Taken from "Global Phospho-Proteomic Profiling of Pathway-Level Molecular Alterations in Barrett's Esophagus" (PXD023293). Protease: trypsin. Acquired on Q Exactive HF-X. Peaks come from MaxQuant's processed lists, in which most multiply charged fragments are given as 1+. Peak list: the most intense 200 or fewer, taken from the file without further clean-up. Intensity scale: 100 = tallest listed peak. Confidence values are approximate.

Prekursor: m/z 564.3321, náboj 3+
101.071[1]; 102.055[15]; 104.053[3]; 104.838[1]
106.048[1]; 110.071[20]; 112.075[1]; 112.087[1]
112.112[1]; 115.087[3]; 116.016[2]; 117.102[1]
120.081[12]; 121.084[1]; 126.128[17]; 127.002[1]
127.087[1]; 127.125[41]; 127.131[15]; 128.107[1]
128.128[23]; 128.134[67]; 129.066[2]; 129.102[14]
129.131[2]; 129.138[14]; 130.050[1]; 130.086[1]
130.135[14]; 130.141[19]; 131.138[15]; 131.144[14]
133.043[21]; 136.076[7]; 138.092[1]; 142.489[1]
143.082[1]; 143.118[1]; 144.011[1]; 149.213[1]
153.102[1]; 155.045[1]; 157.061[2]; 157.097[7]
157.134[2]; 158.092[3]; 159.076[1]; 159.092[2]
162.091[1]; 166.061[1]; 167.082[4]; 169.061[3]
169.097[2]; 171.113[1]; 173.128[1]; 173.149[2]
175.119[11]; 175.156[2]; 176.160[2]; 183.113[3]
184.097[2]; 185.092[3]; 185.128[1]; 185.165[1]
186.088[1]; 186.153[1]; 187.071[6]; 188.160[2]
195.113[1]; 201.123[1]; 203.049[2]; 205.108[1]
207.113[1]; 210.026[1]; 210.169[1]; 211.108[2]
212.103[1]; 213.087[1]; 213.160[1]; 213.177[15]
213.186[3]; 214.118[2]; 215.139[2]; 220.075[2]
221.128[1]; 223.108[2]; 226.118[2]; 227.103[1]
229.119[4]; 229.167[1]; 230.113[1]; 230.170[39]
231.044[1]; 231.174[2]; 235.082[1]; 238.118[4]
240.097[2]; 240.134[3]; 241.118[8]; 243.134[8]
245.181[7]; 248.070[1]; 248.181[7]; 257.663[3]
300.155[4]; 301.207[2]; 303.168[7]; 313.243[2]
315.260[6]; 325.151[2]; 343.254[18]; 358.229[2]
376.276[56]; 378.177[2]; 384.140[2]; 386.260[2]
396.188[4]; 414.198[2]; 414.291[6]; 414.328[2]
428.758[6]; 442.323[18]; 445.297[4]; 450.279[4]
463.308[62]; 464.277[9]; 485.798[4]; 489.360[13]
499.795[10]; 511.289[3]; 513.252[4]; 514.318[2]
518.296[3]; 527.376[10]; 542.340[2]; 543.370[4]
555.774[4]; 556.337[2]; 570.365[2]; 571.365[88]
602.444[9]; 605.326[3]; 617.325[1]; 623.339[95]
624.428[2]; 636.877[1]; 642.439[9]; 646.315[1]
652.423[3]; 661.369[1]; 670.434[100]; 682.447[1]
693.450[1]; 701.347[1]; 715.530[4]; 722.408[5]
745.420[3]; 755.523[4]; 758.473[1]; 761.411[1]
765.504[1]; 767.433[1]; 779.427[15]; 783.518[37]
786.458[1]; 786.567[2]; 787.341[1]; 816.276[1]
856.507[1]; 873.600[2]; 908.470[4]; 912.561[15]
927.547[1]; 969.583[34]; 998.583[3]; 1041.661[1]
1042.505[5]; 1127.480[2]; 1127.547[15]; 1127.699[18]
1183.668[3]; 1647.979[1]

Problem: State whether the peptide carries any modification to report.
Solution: Modified: yes (a TMT 6/10/11-plex tag on the N-terminus, carbamidomethylation on C9 and a TMT 6/10/11-plex tag on K11).

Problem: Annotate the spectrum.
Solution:
376.276 → y_1 +K(tmt)
463.308 → y_2 +S
623.339 → y_3 +C(cam)
722.408 → y_4 +V
779.427 → y_5 +G
908.470 → y_6 +E
343.254 → b_1 +(tmt)-L
442.323 → b_2 +V
571.365 → b_3 +E
670.434 → b_4 +V
783.518 → b_5 +L
912.561 → b_6 +E
969.583 → b_7 +G
445.297 → y_2-18
605.326 → y_3-18
303.168 → y_3-18^2+
761.411 → y_5-18
652.423 → b_4-18
765.504 → b_5-18
315.260 → a_1
414.328 → a_2
543.370 → a_3
642.439 → a_4
755.523 → a_5
129.102 → internal GV-28
157.097 → internal GV
159.076 → internal EG-28
169.061 → internal EG-18
185.165 → internal VL-28
187.071 → internal EG
201.123 → internal VE-28
211.108 → internal VE-18
213.160 → internal VL
215.139 → internal LE-28
220.075 → internal C(cam)S-28
229.119 → internal VE
243.134 → internal LE
248.070 → internal C(cam)S
300.155 → internal LEG
102.055 → imm E
133.043 → imm C(cam)
230.170 → tag ion
126.128 → reporter ion
127.125 → reporter ion
127.131 → reporter ion
128.128 → reporter ion
128.134 → reporter ion
129.131 → reporter ion
129.138 → reporter ion
130.135 → reporter ion
130.141 → reporter ion
131.138 → reporter ion
131.144 → reporter ion
231.174 → tag ion 13C

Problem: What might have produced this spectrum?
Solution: (tmt)-LVEVLEGVC(cam)SK(tmt) - 99%

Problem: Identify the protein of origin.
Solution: Protein disulfide isomerase CRELD1 (CRELD1, Q96HD1), residues 90 to 100.

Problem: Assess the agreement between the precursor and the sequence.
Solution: +0.2 ppm, based on a calculated m/z of 564.3320.

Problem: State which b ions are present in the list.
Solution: b1, b2, b3, b4, b5, b6 and b7.